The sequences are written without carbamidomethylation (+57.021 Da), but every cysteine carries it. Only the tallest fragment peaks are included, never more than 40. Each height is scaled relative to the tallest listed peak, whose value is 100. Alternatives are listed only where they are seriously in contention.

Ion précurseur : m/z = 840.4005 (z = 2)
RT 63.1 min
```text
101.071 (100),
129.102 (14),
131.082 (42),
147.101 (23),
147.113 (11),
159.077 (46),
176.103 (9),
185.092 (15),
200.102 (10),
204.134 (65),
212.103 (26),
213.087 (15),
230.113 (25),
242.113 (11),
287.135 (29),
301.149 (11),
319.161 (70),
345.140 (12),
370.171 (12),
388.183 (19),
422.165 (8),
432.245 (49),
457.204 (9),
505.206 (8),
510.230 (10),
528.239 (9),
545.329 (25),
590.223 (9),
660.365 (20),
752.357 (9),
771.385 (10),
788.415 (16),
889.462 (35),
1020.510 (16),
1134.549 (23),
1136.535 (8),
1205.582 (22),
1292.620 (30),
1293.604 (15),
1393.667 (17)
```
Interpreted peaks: 147.113 is y_1, 204.134 is y_2, 319.161 is y_3, 432.245 is y_4, 545.329 is y_5, 788.415 is y_7, 889.462 is y_8, 1020.510 is y_9, 1134.549 is y_10, 1205.582 is y_11, 1292.620 is y_12, 1393.667 is y_13, 159.077 is b_2, 287.135 is b_3, 388.183 is b_4, 129.102 is y_1-H2O, 301.149 is y_3-H2O, 771.385 is y_7-NH3, 752.357 is y_14-H2O 2+, 370.171 is b_4-H2O, 457.204 is b_5-H2O, 528.239 is b_6-H2O, 131.082 is a_2, 200.102 is internal-AQ, 212.103 is internal-QT-H2O, 230.113 is internal-QT, 345.140 is internal-TQD, 101.071 is immonium Q
Candidate: SAQTSANMTQDIIDGK
ID confidence: secure
PTMs: none
Molecular formula: C67H114N20O28S
Theoretical neutral mass: 1678.7832 Da
Precursor mass error: +1.9 ppm
Share of listed intensity explained: 83%
Backbone bonds with an ion: 13 of 15
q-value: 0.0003
Residues the ladder does not order: S1-A2, Q10-D11

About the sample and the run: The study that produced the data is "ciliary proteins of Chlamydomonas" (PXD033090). The sample was prepared from Chlamydomonas reinhardtii. The sample: strain: 21gr (CC-1690, mt+); genotype: wild type; material: cilia. The digestion used trypsin. The mass spectrometer used was Q Exactive HF, with HCD as the fragmentation method.